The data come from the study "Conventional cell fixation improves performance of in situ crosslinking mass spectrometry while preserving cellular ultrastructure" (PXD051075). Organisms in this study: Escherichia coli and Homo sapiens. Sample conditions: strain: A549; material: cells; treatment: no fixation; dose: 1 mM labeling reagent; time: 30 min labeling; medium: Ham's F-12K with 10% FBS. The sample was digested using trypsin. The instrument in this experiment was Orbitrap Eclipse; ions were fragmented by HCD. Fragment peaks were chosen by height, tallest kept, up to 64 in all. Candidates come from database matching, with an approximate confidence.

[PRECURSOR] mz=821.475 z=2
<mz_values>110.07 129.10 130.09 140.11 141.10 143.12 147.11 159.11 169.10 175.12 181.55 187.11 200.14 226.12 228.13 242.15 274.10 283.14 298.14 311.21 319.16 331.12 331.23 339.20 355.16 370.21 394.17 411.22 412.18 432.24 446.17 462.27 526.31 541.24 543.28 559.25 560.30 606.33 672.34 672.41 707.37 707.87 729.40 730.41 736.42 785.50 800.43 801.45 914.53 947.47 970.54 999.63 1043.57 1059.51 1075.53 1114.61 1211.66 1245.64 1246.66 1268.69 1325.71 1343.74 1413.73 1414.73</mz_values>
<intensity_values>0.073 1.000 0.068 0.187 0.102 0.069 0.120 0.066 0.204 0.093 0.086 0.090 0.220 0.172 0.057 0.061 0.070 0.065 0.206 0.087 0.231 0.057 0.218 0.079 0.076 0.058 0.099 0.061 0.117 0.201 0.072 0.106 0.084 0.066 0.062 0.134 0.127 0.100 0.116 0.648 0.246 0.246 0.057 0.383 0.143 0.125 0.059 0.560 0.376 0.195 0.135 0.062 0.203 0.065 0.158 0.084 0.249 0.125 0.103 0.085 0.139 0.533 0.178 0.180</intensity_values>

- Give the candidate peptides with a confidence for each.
  GLKPSC[+57.0215]TIIPLMK[+56.0262]K (good, 90%)

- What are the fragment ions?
  y1-H2O	129.10
y1-NH3	130.09
a2	143.12
y1	147.11
y2	331.23
int. PSC[+57.0215]T	446.17
y3	462.27
int. PLMK[+56.0262]	526.31
int. PSC[+57.0215]TI	559.25
int. PSC[+57.0215]TII	672.34
y5	672.41
y12²⁺	736.42
y6	785.50
b9	970.54
y8	999.63
y11	1343.74

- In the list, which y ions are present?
  y1, y2, y3, y5, y6, y8, y11 and y12.